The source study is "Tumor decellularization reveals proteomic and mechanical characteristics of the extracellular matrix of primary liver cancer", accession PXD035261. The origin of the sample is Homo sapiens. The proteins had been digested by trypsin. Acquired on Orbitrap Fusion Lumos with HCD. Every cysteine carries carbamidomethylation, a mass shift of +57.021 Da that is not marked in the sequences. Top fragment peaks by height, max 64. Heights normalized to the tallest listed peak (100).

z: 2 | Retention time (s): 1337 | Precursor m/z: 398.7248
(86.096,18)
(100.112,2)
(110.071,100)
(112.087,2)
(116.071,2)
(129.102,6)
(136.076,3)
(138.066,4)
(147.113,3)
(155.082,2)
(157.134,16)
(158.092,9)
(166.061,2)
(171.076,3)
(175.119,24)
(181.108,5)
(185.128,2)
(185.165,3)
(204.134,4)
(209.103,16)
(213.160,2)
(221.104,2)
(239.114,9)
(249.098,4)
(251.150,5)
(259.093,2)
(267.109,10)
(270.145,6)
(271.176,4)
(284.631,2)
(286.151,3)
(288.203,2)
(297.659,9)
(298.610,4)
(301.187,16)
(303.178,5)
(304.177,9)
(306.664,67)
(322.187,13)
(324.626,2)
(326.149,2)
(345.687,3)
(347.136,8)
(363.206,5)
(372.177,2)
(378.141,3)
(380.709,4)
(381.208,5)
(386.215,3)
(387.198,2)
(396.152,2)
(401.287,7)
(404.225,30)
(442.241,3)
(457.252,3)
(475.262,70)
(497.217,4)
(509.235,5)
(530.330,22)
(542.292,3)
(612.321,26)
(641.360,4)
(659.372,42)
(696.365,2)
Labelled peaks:
  175.119 y_1 +R
  303.178 y_3 +GA
  404.225 y_4 +T
  475.262 y_5 +A
  612.321 y_6 +H
  306.664 y_6^2
  363.206 y_7^2 +L
  185.128 b_2 +AL
  322.187 b_3 +H
  158.092 y_1-17
  286.151 y_3-17
  386.215 y_4-18
  387.198 y_4-17
  457.252 y_5-18
  297.659 y_6-18^2
  304.177 b_3-18
  157.134 a_2
  181.108 internal HA-28
  209.103 internal HA
  251.150 internal LH
  86.096 immonium L/I
  110.071 immonium H
  112.087 immonium R-17
Putative peptide: ALHATGAR, 99%
Mods: none | Molecular formula: C33H57N13O10 | Theoretical neutral mass: 795.4351 Da | Error: -0.1 ppm | Matched intensity: 67% | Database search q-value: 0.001 | Protein: L-xylulose reductase (DCXR, Q7Z4W1) | Precursor neutral mass: 795.435 Da